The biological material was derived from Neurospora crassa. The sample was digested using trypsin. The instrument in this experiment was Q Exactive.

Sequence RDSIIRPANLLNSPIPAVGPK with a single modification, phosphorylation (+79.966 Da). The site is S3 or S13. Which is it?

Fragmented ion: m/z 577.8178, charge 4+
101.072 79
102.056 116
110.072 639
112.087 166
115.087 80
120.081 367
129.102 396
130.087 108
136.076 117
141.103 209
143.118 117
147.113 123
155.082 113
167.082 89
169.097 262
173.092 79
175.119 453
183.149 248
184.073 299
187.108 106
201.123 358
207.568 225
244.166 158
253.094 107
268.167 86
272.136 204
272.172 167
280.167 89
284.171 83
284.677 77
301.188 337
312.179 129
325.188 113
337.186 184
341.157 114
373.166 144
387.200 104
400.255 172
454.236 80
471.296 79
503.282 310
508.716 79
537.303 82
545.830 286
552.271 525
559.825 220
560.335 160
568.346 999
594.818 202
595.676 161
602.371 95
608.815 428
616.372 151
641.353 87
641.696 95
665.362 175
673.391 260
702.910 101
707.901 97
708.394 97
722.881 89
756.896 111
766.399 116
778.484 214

With the modification at S3, the peptide reads RDS[+79.9663]IIRPANLLNSPIPAVGPK. Take b9(2+) at 552.271, b10(2+) at 608.815 and b11(2+) at 665.362: this evidence fits S3 and not S13.

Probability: 99%
Ion assignments:
y6	568.346
b9(2+)	552.271
b10(2+)	608.815
y1-H2O	129.102
y3	301.188
b9-H3PO4(2+)	503.282
PA internal	169.097
b12-H3PO4(2+)	673.391
b10-H3PO4(2+)	559.825
y8	778.484
PA-CO internal	141.103
b2	272.136
b11(2+)	665.362
y4	400.255
immonium R-NH3	112.087
y2	244.166
b11-H3PO4(2+)	616.372
y1	147.113
b3-H3PO4	341.157
PAVG internal	325.188
GP internal	155.082
b13-H2O(2+)	756.896
y1-NH3	130.087
PAV internal	268.167
y5	471.296
y6(2+)	284.677